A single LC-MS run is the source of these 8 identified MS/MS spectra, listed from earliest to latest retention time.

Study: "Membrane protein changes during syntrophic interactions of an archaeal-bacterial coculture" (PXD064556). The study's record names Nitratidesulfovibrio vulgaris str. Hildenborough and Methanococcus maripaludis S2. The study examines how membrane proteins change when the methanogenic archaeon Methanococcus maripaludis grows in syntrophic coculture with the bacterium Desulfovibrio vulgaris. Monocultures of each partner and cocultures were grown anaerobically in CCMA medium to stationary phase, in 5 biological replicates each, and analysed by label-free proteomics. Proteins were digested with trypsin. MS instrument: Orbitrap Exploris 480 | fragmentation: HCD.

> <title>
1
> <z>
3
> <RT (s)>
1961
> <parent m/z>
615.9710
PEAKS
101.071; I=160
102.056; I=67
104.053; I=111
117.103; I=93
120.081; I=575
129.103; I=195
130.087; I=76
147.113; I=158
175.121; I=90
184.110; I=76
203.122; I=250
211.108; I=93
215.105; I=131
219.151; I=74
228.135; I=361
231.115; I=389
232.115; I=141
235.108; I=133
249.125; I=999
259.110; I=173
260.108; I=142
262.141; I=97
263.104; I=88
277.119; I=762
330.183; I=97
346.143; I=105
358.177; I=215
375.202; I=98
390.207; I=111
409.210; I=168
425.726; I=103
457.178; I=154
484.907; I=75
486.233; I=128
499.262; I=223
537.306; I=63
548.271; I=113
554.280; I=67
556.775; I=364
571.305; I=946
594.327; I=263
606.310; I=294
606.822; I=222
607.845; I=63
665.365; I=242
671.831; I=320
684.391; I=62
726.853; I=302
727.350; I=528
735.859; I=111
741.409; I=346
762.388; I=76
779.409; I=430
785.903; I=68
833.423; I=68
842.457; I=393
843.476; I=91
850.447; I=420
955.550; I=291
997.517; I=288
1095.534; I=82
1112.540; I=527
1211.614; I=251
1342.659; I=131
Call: EFVQMVDFANAGKFDK 99%
PTMs: none; Calculated monoisotopic mass: 1844.8767 Da; Precursor error: +7.8 ppm; Intensity explained: 71%; Protein match: 4-hydroxy-tetrahydrodipicolinate synthase (dapA, Q6LZP8)
Peak labels: 249.125 [a2], 277.119 [b2], 120.081 [imm(F)], 727.350 [y13-17(2+)], 1112.540 [y10], 779.409 [y7], 850.447 [y8], 556.775 [y10(2+)], 228.135 [internal-VQ], 671.831 [y12(2+)], 726.853 [y13-18(2+)], 606.310 [y11(2+)], 997.517 [y9], 594.327 [y5], 1211.614 [y11], 665.365 [y6], 499.262 [y9(2+)], 358.177 [b3-18], 129.103 [y1-18], 259.110 [b2-18], 409.210 [y3], 101.071 [imm(Q)], 147.113 [y1], 260.108 [internal-QM], 232.115 [internal-QM-28], 235.108 [internal-DF-28], 1342.659 [y12], 215.105 [internal-VD], 486.233 [b4-18], 735.859 [y13(2+)], 390.207 [y7(2+)], 104.053 [imm(M)], 346.143 [internal-MVD], 425.726 [y8(2+)], 375.202 [internal-FVQ], 262.141 [y2], 263.104 [internal-DF], 130.087 [y1-17], 762.388 [y7-17], 833.423 [y8-17], 102.056 [a1], 537.306 [y4]
Another precursor seems to contribute: FELTGIPPAMR, 2+, precursor 616.33. Ions: 175.121 [y1], 548.271 [b5], 571.305 [y5], 684.391 [y6], 741.409 [y7], 842.457 [y8], 955.550 [y9]

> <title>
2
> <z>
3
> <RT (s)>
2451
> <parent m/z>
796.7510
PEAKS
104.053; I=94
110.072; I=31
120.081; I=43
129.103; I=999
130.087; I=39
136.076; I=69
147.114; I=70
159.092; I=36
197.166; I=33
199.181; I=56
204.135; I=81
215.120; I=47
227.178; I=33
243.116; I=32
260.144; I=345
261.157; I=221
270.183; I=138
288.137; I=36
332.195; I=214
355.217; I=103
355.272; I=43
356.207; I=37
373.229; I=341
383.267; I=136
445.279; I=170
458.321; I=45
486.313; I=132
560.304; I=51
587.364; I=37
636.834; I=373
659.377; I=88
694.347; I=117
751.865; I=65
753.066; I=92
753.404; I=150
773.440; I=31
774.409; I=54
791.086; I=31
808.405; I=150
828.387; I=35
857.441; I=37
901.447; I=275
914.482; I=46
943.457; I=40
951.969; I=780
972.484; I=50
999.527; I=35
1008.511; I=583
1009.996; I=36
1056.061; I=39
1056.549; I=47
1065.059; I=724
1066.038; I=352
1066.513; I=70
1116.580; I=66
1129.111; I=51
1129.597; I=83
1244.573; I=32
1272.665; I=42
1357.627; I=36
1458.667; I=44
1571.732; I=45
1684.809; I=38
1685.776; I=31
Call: MKLITWLDDLRNDDVDIAGGK 99%
PTMs: none; Calculated monoisotopic mass: 2387.2155 Da; Precursor error: +6.6 ppm; Intensity explained: 83%; Protein match: Phosphoenolpyruvate synthase (ppsA, Q6LY97)
Peak labels: 129.103 [y1-18], 951.969 [y17(2+)], 1065.059 [y19(2+)], 1008.511 [y18(2+)], 636.834 [y12(2+)], 260.144 [b2], 373.229 [b3], 901.447 [y16(2+)], 261.157 [y3], 332.195 [y4], 445.279 [y5], 808.405 [y15(2+)], 753.404 [y20(3+) 13C], 486.313 [b4], 694.347 [y13(2+)], 355.217 [b3-18], 104.053 [imm(M)], 753.066 [y20(3+)], 659.377 [y7], 204.135 [y2], 147.114 [y1], 1116.580 [b9], 751.865 [y14(2+)], 199.181 [internal-LI-28], 774.409 [y8], 1129.111 [y20(2+)], 560.304 [y6], 972.484 [b16(2+)], 1056.549 [y19-17(2+)], 458.321 [a4], 355.272 [internal-KLI], 1272.665 [y12], 943.457 [y17-17(2+)], 130.087 [y1-17], 1056.061 [y19-18(2+)], 587.364 [b5], 356.207 [b3-17], 288.137 [internal-TW], 159.092 [imm(W)], 227.178 [internal-LI], 243.116 [b2-17], 773.440 [b6]

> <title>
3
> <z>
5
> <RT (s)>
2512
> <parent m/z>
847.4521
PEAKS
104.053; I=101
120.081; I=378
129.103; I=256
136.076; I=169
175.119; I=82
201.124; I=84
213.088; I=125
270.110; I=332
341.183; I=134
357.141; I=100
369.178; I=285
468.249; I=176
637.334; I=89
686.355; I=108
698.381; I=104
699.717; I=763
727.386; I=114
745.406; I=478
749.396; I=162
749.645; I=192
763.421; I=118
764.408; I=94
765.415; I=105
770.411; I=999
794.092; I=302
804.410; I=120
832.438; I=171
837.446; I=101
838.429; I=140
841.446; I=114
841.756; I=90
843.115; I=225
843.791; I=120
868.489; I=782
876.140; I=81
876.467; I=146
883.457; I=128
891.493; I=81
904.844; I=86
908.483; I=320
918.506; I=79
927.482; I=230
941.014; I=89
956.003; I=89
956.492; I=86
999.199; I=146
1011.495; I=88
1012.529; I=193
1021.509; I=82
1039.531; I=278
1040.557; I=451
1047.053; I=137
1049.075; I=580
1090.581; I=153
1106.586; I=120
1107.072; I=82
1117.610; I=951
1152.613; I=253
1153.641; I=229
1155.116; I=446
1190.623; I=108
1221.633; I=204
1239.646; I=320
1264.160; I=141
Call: EGLSHLSLAMLSPGDVVFAPDPTYPIHTYAPVIAGADVRR 90%
PTMs: none; Calculated monoisotopic mass: 4232.1728 Da; Precursor error: +12.1 ppm; Intensity explained: 66%; Protein match: Aminotransferase (DVU_0891, Q72DN8)
Peak labels: 770.411 [y21(3+)], 868.489 [y16(2+)], 699.717 [y19(3+)], 1049.075 [y19(2+)], 1040.557 [y19-17(2+)], 1155.116 [y21(2+)], 120.081 [imm(F)], 270.110 [internal-PGD], 908.483 [b9], 1239.646 [b12], 794.092 [y22(3+)], 369.178 [b4-18], 1039.531 [b10], 1152.613 [b11], 927.482 [b18(2+)], 843.115 [y23(3+)], 1221.633 [b12-18], 468.249 [internal-PGDVV], 136.076 [imm(Y)], 876.467 [y24(3+) 13C], 1264.160 [y23(2+)], 213.088 [internal-PD], 804.410 [b16(2+)], 1106.586 [y20(2+)], 763.421 [y14(2+)], 727.386 [y7-17], 1190.623 [y22(2+)], 837.446 [b8], 104.053 [imm(M)], 357.141 [internal-SPGD], 637.334 [b6], 941.014 [y17-18(2+)], 201.124 [internal-LS], 175.119 [y1], 1021.509 [b10-18], 876.140 [y24(3+)]

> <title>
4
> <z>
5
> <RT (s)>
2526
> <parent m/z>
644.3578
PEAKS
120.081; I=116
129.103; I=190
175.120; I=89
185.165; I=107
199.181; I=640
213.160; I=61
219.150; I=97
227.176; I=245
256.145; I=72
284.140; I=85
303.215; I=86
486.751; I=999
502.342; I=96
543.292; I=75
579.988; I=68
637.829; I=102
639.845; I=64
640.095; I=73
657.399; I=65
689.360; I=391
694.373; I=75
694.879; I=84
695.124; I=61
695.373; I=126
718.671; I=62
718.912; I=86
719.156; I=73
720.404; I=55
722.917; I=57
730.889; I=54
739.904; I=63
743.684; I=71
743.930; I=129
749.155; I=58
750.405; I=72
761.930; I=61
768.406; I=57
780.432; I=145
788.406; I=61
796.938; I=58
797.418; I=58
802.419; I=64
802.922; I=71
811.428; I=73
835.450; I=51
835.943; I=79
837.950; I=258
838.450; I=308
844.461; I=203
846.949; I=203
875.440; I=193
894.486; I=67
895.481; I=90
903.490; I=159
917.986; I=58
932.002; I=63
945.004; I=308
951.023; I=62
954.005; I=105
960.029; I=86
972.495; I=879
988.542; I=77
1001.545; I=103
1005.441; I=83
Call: LLVDPELERGHLQLFSALTIPWGEAEKR 90%
PTMs: none; Calculated monoisotopic mass: 3216.7295 Da; Precursor error: +7.2 ppm; Intensity explained: 48%; Protein match: Tetratricopeptide TPR_2 repeat protein (DVU_2211, Q729Y6)
Peak labels: 486.751 [y8(2+)], 972.495 [y8], 199.181 [a2], 689.360 [y6], 227.176 [b2], 875.440 [y7], 120.081 [imm(F)], 185.165 [internal-LV-28], 175.120 [y1], 303.215 [y2], 960.029 [b17(2+)], 284.140 [internal-PW], 543.292 [y9(2+)], 256.145 [internal-PW-28], 802.922 [y14(2+)], 951.023 [b17-18(2+)], 213.160 [internal-LV]

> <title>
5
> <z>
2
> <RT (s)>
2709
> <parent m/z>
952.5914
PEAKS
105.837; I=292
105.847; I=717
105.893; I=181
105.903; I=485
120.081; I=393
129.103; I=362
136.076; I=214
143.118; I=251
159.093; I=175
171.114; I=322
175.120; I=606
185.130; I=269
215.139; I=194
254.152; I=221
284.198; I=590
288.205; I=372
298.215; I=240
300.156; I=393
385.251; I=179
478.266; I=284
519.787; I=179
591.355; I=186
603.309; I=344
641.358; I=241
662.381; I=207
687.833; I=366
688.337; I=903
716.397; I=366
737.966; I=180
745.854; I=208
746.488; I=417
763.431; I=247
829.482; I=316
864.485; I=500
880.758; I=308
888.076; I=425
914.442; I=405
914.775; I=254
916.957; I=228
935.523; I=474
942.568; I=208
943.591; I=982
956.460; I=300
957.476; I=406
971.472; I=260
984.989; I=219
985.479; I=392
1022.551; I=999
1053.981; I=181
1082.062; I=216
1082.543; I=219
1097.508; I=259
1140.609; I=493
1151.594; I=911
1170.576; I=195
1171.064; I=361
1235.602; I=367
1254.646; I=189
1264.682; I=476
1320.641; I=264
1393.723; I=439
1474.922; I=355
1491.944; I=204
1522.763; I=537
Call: ELGIPAIIGIQRLEILR 90%
PTMs: none; Calculated monoisotopic mass: 1903.1619 Da; Precursor error: +3.3 ppm; Intensity explained: 16%; Protein match: Phosphoenolpyruvate synthase (DVU_1833, Q72B07)
Peak labels: 943.591 [prec-18(2+)], 175.120 [y1], 888.076 [y16(2+)], 300.156 [b3], 288.205 [y2], 1474.922 [y13-17], 1491.944 [y13], 215.139 [a2], 737.966 [y13-17(2+)]
Another precursor seems to contribute: LALMMPGADAPRPHFHVAVLDPAAQDAALLLAEDLR, 4+, precursor 952.26. Ions: 185.130 [b2], 298.215 [b3], 603.309 [y5], 716.397 [y6], 829.482 [y7], 942.568 [y8], 971.472 [b10]

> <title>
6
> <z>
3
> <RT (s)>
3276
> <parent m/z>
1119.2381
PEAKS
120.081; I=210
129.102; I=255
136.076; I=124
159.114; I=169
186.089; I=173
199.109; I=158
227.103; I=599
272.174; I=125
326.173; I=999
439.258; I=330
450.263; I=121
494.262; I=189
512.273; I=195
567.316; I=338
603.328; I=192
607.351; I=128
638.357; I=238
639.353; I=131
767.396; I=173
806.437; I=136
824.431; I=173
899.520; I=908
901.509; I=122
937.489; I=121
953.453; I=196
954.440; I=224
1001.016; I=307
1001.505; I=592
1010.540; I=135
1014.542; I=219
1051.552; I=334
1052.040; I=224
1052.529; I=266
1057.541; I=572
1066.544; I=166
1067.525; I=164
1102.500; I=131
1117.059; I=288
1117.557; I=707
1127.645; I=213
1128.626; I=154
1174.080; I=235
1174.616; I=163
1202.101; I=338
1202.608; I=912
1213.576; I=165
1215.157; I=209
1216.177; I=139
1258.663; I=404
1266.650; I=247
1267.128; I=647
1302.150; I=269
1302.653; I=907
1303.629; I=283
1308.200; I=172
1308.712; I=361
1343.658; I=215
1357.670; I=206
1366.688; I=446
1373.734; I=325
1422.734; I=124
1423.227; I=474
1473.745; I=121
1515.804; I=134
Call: SVPEVLQAEGIMTPEEFEELLDPAKMLSPR 90%
PTMs: none; Calculated monoisotopic mass: 3354.6727 Da; Precursor error: +5.9 ppm; Intensity explained: 46%; Protein match: Aspartate ammonia-lyase (aspA, Q72AW9)
Peak labels: 326.173 [internal-VPE], 1202.608 [y21(2+) 13C], 899.520 [y8], 1117.557 [y19(2+) 13C], 567.316 [internal-PEVLQ], 1202.101 [y21(2+)], 1051.552 [y18(2+)], 439.258 [internal-PEVL], 1001.016 [y17(2+)], 1117.059 [y19(2+)], 1302.150 [y23(2+)], 1266.650 [y22(2+)], 638.357 [internal-PEVLQA], 1014.542 [y9], 1127.645 [y10], 120.081 [imm(F)], 1357.670 [y24-17(2+)], 512.273 [b5], 603.328 [y5], 494.262 [b5-18], 159.114 [a2], 806.437 [b8-18], 1010.540 [b10], 607.351 [b6-18], 272.174 [y2], 1422.734 [y25(2+)], 450.263 [y8(2+)]

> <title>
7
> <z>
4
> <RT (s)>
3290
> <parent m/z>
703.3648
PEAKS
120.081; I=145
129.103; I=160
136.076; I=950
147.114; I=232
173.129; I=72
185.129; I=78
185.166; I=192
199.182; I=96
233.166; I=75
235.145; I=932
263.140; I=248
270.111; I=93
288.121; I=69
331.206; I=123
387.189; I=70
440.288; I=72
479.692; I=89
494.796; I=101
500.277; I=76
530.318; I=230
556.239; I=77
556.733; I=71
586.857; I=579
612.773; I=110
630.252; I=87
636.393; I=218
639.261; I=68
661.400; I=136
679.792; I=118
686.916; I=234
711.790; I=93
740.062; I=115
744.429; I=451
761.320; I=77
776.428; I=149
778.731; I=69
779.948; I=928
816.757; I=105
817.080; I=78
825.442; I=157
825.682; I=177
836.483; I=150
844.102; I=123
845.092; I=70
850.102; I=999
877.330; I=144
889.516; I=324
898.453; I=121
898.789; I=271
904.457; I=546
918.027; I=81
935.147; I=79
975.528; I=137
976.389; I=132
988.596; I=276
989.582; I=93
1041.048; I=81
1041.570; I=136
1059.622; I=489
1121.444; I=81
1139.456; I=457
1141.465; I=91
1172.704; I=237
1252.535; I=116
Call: VYTNDHMDYIADTVIAVLDRASSIK 99%
PTMs: none; Calculated monoisotopic mass: 2809.3956 Da; Precursor error: +12.2 ppm; Intensity explained: 77%; Protein match: Tryptophanase (tnaA, Q729Z3)
Peak labels: 850.102 [y23(3+)], 136.076 [imm(Y)], 235.145 [a2], 779.948 [y15(2+)], 586.857 [y11(2+)], 904.457 [y24(3+)], 1059.622 [y10], 1139.456 [b9], 744.429 [y14(2+)], 889.516 [y8], 988.596 [y9], 263.140 [b2], 1172.704 [y11], 686.916 [y13(2+)], 147.114 [y1], 530.318 [y10(2+)], 636.393 [y12(2+)], 129.103 [y1-18], 836.483 [y16(2+)], 776.428 [y7], 975.528 [y18(2+)], 661.400 [y6], 976.389 [b8], 331.206 [y6(2+)], 1252.535 [b10], 740.062 [y20(3+)], 494.796 [y9(2+)], 270.111 [internal-ADT-18], 479.692 [b8-18(2+)], 1041.048 [y19(2+)], 918.027 [y17(2+)], 1121.444 [b9-18], 185.129 [internal-IA], 761.320 [b13-18(2+)], 387.189 [internal-ADTV], 288.121 [internal-ADT]

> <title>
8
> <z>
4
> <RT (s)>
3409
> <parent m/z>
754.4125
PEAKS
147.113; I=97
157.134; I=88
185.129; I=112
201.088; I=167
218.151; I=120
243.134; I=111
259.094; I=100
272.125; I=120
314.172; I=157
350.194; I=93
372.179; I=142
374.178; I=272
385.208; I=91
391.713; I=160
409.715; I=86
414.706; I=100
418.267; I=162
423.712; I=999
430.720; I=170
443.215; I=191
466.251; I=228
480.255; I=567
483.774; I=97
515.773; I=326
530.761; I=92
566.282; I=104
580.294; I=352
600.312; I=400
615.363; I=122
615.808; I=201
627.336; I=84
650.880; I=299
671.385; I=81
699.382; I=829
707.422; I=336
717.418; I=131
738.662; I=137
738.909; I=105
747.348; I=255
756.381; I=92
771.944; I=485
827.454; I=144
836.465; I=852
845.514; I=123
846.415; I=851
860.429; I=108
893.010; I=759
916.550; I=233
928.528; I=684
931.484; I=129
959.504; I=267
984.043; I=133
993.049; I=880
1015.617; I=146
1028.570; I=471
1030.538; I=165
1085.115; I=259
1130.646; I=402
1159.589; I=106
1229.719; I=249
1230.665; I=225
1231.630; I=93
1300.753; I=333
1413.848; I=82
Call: VSRDAAVM[Oxidation]LAEALEEIAVDVAKEAVSLAK 99%
PTMs: oxidation on M8; Calculated monoisotopic mass: 3013.6006 Da; Precursor error: +6.7 ppm; Intensity explained: 85%; Protein match: Archaeal histone B (HMmB, Q6LXK3)
Peak labels: 423.712 [b8(2+)], 993.049 [y19(2+)], 836.465 [y16(2+)], 846.415 [b8], 699.382 [b7], 893.010 [y17(2+)], 928.528 [y18(2+)], 480.255 [b9(2+)], 771.944 [y15(2+)], 1028.570 [y20(2+)], 1130.646 [y11], 600.312 [b6], 580.294 [b11(2+)], 707.422 [y14(2+)], 1300.753 [y13], 515.773 [b10(2+)], 650.880 [y13(2+)], 959.504 [b9], 1085.115 [y21(2+)], 1229.719 [y12], 916.550 [y9], 615.808 [b12(2+)], 443.215 [internal-EALE], 201.088 [internal-AE], 1030.538 [b10], 418.267 [y4], 314.172 [internal-LAE], 1015.617 [y10], 827.454 [y16-18(2+)], 372.179 [internal-LEE], 984.043 [y19-18(2+)], 717.418 [y7], 845.514 [y8], 615.363 [y12(2+)], 218.151 [y2], 272.125 [internal-AEA], 185.129 [internal-LA], 243.134 [internal-LE], 1159.589 [b11], 414.706 [b8-18(2+)], 259.094 [internal-EE], 147.113 [y1], 350.194 [b7(2+)], 385.208 [internal-LAEA], 157.134 [internal-LA-28], 1413.848 [y14], 671.385 [a7]